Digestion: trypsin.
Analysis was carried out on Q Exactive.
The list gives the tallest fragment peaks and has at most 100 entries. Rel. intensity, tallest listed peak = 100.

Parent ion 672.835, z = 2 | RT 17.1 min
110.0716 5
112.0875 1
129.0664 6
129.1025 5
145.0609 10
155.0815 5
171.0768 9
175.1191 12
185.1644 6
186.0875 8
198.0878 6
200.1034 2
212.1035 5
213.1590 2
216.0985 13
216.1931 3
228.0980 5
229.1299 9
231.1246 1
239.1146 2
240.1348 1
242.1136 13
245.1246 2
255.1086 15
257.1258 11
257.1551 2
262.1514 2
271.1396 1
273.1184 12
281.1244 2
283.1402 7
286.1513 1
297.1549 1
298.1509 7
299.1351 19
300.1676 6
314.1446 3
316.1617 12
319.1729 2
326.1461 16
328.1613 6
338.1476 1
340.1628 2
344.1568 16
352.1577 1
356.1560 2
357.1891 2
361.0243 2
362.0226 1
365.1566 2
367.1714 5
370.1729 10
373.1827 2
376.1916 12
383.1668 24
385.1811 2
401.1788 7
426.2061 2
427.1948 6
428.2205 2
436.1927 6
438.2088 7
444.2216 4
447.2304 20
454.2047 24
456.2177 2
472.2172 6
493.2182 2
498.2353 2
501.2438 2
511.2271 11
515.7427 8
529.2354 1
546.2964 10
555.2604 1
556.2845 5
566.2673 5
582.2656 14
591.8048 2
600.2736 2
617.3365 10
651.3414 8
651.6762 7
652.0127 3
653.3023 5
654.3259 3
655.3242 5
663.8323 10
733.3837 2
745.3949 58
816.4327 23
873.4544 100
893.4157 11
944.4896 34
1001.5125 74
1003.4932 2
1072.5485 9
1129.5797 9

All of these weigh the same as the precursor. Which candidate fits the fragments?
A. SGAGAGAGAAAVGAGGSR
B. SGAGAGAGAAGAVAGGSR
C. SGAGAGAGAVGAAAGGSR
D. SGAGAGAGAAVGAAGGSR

Best fit: B
The counts of b and y ions that match are 20 for A, 22 for B, 20 for C and 20 for D.

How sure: high, 99%
Explained peaks: Imm-R-NH3 at 112.0875, internal GA at 129.0664, b2 at 145.0609, y1 at 175.1191, internal GAG at 186.0875, b3-H2O at 198.0878, internal AGA at 200.1034, b3 at 216.0985, y2-NH3 at 245.1246, b4-H2O at 255.1086, internal GAGA at 257.1258, y2 at 262.1514, internal AGAA at 271.1396, b4 at 273.1184, a5 at 316.1617, y3 at 319.1729, b5-H2O at 326.1461, b5 at 344.1568, a6 at 373.1827, y4 at 376.1916, b6-H2O at 383.1668, b6 at 401.1788, y11-H2O^2 at 428.2205, a7 at 444.2216, y5 at 447.2304, b7-H2O at 454.2047, b7 at 472.2172, a8 at 501.2438, b8-H2O at 511.2271, b8 at 529.2354, y6 at 546.2964, y15-H2O^2 at 556.2845, b9-H2O at 582.2656, y16-H2O^2 at 591.8048, b9 at 600.2736, y7 at 617.3365, b10-H2O at 653.3023, precursor-H2O^2 at 663.8323, y9 at 745.3949, y10 at 816.4327, y11 at 873.4544, y12 at 944.4896, y13 at 1001.5125, y14 at 1072.5485, y15 at 1129.5797